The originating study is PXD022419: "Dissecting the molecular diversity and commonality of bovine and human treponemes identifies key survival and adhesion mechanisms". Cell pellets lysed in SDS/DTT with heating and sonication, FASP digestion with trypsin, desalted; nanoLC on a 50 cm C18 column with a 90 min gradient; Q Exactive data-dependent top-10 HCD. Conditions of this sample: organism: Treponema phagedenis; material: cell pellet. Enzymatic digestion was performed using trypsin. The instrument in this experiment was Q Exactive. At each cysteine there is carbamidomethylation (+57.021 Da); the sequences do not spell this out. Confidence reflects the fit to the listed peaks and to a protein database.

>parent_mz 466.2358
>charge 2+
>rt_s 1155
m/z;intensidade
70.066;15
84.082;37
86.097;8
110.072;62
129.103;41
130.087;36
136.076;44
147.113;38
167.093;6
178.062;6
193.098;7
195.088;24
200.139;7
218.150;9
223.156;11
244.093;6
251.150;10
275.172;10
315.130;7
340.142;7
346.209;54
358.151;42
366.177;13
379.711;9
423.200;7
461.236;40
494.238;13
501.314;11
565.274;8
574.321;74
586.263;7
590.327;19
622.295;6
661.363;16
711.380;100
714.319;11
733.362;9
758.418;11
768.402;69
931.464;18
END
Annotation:
y7 711.380
y6 574.321
y8 768.402
H immonium 110.072
y4 346.209
Y immonium 136.076
b3 358.151
y1-H2O 129.103
y5 461.236
y1 147.113
K-NH3 immonium 84.082
y1-NH3 130.087
GH internal 195.088
precursor 931.464
HID internal 366.177
HI-CO internal 223.156
b7 714.319
y3 275.172
HI internal 251.150
y2 218.150
L/I immonium 86.097
y2-H2O 200.139
b5 586.263
b3-H2O 340.142
DAGA internal 315.130
GHID internal 423.200
a2 193.098
GH-CO internal 167.093
DAG internal 244.093
ID: YGHIDAGAK, probability 0.99
Modifications: none | Formula: C41H62N12O13 | Calculated monoisotopic mass: 930.4559 Da | Precursor error: +1.2 ppm